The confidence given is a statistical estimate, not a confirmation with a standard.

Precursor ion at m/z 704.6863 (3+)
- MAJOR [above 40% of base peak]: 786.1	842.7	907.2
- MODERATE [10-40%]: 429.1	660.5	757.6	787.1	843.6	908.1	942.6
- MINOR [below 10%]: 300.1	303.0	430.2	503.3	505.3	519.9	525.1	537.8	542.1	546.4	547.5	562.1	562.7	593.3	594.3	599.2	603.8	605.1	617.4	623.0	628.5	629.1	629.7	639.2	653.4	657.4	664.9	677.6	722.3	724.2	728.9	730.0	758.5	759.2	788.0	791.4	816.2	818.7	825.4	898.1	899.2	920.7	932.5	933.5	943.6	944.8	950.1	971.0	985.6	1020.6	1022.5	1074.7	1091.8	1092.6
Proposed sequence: [Formyl]-SLAELGGHLDQQVEEFRR 85%
Modified residues: formylation on the N-terminus
Formula: C90H142N28O31
Theoretical neutral mass: 2111.0396 Da
Precursor mass error: -1.2 ppm
Matched intensity: 56%
Protein's organism: Homo sapiens
Observed mass: 2111.037 Da
Assigned peaks: 786.1: y13²⁺, 842.7: y14²⁺, 907.2: y15²⁺, 757.6: y12²⁺, 942.6: y16²⁺, 660.5: y10²⁺, 429.1: b4, 605.1: y15³⁺, 599.2: b6, 300.1: b3, 728.9: y11²⁺, 430.2: b4 13C, 542.1: b5, 603.8: y9²⁺

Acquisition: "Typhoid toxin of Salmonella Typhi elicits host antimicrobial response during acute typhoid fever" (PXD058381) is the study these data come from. The sample was taken from Homo sapiens. Sample conditions: material: blood plasma, immunodepleted of 14 abundant proteins. Peptides were generated by digestion with trypsin. MS2 spectra: CID, acquired on LTQ Orbitrap Elite. Fragment m/z values are accurate only to about 0.5.